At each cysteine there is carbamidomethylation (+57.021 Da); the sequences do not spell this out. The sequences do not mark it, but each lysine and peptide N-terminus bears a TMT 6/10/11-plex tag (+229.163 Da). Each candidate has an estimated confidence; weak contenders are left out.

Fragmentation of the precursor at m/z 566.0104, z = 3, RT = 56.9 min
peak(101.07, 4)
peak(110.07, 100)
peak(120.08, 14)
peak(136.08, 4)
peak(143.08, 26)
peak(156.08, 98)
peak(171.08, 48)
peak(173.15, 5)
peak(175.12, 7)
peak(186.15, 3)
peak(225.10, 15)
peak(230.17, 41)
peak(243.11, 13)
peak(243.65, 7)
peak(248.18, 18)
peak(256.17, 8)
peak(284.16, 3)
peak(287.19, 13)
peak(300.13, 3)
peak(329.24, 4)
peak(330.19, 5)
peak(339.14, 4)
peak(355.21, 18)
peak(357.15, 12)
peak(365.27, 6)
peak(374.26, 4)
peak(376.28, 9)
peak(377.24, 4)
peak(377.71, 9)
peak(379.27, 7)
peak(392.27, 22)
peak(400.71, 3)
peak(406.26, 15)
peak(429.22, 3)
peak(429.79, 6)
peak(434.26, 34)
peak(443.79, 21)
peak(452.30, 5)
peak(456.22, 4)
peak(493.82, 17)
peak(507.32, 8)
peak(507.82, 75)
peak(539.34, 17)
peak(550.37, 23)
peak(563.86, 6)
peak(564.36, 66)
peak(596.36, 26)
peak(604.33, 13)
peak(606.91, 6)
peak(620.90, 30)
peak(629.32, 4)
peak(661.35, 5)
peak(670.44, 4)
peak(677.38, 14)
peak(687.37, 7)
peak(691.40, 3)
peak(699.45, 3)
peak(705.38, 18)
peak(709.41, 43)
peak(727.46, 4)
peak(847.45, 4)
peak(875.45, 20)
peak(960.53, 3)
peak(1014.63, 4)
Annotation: 101.07 = imm. Q, 110.07 = imm. H, 156.08 = y1, 225.10 = y2-18, 230.17 = cleaved tag, 243.11 = y2, 300.13 = y3, 339.14 = y4-18, 357.15 = y4, 379.27 = b3^2+, 443.79 = b4^2+, 456.22 = y5, 507.82 = b5^2+, 564.36 = b6^2+, 620.90 = b7^2+, 670.44 = b8^2+, 727.46 = b10^2+, 1014.63 = b5
Match: KGLEQLLVGGSH
Confidence in the match: confident
Modified residues: only the fixed ones; Chemical formula: C70[13C]8H132N18[15N]2O21; Calculated monoisotopic mass: 1695.0085 Da; Error: +0.5 ppm; Matched intensity: 48%; Bonds covered: 9 of 11; Protein match: Collagen alpha-1(VI) chain (COL6A1, P12109); Protein positions: 135-146; Precursor neutral mass: 1695.009 Da; Specificity: one end was not made by the enzyme

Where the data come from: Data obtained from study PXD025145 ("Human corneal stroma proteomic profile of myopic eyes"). The material is from Homo sapiens. Protease: trypsin. The fragmentation method was HCD, and the measurements were made on Q Exactive.